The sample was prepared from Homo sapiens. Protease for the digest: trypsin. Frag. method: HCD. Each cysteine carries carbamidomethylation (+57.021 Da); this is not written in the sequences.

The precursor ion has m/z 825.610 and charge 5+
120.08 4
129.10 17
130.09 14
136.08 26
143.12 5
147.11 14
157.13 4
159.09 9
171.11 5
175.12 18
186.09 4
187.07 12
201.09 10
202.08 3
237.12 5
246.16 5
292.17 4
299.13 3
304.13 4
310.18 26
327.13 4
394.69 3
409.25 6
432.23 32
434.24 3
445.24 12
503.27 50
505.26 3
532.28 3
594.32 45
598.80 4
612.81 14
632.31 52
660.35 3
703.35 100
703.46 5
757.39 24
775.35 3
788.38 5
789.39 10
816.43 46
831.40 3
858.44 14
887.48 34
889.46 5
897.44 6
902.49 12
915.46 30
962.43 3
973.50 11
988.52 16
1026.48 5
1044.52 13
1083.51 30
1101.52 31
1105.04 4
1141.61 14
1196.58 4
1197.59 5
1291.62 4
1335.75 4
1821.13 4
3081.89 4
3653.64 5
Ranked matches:
1. [Carbamyl]-YGETKEKDIDWGKRCVDKFDIIGIIGEGTYGQVYK | very likely
Calculated mass: 4123.0361 Da
Bonds covered: 9 of 34
Protein match: Cyclin-dependent kinase 13 (CDK13, Q14004)
Protein positions: 687-721
Protein's organism: Homo sapiens
Measured neutral mass: 4123.014 Da
Residues whose order the peaks leave open: Y1-I25, G26-E27
Peak annotations: 120.08 (imm. F), 129.10 (y1-18), 130.09 (y1-17), 136.08 (imm. Y), 147.11 (y1), 159.09 (imm. W), 292.17 (y2-18), 310.18 (y2), 409.25 (y3), 594.32 (y5), 598.80 (y11-18^2), 757.39 (y6), 788.38 (b13-18^2), 858.44 (y7), 897.44 (y8-18), 915.46 (y8), 1026.48 (y9-18), 1083.51 (y10-18), 1101.52 (y10), 1196.58 (b31^3)